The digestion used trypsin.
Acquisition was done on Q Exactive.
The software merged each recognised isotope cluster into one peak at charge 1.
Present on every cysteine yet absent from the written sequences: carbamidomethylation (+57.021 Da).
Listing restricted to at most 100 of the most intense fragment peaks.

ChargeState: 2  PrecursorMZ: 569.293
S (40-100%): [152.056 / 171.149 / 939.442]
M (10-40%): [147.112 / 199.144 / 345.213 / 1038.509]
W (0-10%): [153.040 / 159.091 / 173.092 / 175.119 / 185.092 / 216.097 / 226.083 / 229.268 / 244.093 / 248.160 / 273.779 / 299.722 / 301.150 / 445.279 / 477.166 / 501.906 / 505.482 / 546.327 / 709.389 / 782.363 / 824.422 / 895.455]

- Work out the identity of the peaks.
  y1 147.112
y4 445.279
y5 546.327
y6 709.389
y7 824.422
y8 939.442
y9 1038.509
b2 199.144
a2 171.149
internal-TA 173.092
internal-TAQ 301.150

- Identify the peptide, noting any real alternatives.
  1. VVDDYTAQVK - very high, 99%

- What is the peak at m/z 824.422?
  m/z 824.422: y7, the last 7 residues (DYTAQVK), charge 1+.

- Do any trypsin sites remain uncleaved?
  The peptide contains none.

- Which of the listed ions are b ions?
  b2.